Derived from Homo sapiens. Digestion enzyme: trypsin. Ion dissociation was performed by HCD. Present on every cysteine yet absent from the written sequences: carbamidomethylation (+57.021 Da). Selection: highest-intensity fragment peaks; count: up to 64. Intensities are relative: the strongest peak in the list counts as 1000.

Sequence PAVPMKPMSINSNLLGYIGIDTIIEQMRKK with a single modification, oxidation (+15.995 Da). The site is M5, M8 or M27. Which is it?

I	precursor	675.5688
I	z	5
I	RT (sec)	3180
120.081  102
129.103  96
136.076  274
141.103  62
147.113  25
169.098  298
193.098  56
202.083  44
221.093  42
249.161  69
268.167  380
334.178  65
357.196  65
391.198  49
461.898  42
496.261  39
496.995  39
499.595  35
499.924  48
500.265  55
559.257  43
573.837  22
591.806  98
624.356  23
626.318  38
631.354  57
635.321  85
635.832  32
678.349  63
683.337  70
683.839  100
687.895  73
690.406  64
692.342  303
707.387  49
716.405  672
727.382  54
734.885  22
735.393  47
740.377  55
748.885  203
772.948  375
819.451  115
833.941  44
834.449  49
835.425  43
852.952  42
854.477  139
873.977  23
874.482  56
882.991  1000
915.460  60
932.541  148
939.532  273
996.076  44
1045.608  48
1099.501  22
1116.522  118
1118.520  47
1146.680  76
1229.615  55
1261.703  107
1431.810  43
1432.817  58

Localized to M8: PAVPMKPM[Oxidation]SINSNLLGYIGIDTIIEQMRKK. Fits M8, not M5: b5 at 496.261 and b6 at 624.356. Fits M8, not M27: y12++ at 716.405, y13++ at 772.948 and y15++ at 882.991.

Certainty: 98%
Peak assignments:
882.991,y15++
716.405,y12++
268.167,b3
772.948,y13++
692.342,b13++
169.098,b2
136.076,immonium Y
939.532,y16++
748.885,b14++
932.541,y7
854.477,y14++
819.451,y6
1261.703,y10
683.839,b13-NH3++
591.806,b11++
129.103,y1-H2O
635.321,b12++
1146.680,y9
687.895,y11++
683.337,b13-H2O++
357.196,PMK internal
334.178,LGY internal
690.406,y5
141.103,a2
1432.817,y12 isotope
631.354,y10++
193.098,GY-CO internal
874.482,y15-NH3++
740.377,b14-NH3++
391.198,GYIG internal
834.449,b16++ isotope
202.083,NS internal
996.076,y17++
833.941,b16++
559.257,PM[Oxidation]SIN internal
1431.810,y12
221.093,GY internal
496.261,b5
626.318,b12-H2O++
147.113,y1
873.977,y15-H2O++
624.356,b6
573.837,y9++